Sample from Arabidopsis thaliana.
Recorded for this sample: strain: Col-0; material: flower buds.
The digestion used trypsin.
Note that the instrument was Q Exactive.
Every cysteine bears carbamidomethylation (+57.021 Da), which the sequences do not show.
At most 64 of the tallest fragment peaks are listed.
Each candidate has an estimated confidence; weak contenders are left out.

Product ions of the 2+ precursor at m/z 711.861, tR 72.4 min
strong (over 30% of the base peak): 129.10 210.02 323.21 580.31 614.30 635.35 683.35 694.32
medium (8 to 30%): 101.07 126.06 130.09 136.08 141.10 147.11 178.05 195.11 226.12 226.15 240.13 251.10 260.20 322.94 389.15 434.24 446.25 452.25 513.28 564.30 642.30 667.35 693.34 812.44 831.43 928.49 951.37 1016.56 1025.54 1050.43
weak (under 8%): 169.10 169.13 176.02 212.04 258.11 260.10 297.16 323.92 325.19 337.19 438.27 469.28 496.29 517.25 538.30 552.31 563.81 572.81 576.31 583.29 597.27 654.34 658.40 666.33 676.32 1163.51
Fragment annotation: y1 +K 147.11; y2 +L 260.20; y6 658.40; y9 +DDK 1016.56; y10^2 +Q 572.81; y11^2 +Y 654.34; b8 951.37; b9 +V 1050.43; b10 +I 1163.51; y1-H2O 129.10; y1-NH3 130.09; y10-H2O^2 563.81; y10-NH3^2 564.30; b3-H2O 389.15; a2 251.10; imm(Q) 101.07; imm(Y) 136.08
Candidate: DYQDDKADVILK
Estimated probability: 0.99
Other possibilities: none
Bonds covered: 8 of 11